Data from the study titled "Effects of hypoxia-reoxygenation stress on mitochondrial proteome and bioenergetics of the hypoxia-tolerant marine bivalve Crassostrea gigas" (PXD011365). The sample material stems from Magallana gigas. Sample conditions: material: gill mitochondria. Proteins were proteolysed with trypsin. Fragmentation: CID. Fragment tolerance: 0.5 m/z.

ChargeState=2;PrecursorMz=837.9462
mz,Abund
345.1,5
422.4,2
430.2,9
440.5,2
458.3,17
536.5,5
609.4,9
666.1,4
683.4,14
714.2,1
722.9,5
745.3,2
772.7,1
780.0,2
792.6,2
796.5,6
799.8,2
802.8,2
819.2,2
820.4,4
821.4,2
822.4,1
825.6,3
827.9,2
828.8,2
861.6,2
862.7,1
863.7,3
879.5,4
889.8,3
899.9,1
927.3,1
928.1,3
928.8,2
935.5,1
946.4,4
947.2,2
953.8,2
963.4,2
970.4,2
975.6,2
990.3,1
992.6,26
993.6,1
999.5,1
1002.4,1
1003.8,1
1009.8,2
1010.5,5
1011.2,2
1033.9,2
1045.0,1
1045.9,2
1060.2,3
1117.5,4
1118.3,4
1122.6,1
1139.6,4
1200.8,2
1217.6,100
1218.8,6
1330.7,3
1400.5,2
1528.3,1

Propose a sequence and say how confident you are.
TENIPQPVLFNFQK
Assignment confidence: almost certain, 99%
Lower-ranked matches: -

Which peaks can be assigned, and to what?
y3 = 422.4, y4 = 536.5, y6 = 796.5, y10 = 1217.6, y10(2+) = 609.4, y11 = 1330.7, y12(2+) = 722.9, b3 = 345.1, b4 = 458.3, b8 = 879.5, b10 = 1139.6, a4 = 430.2, y5 or b6 = 683.4, y8 or b9 = 992.6, y10 M+1 = 1218.8

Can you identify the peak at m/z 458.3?
At m/z 458.3: b4, corresponding to the first 4 residues (TENI), charge 1+.

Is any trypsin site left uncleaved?
It has none.

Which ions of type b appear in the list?
b3, b4, b8 and b10.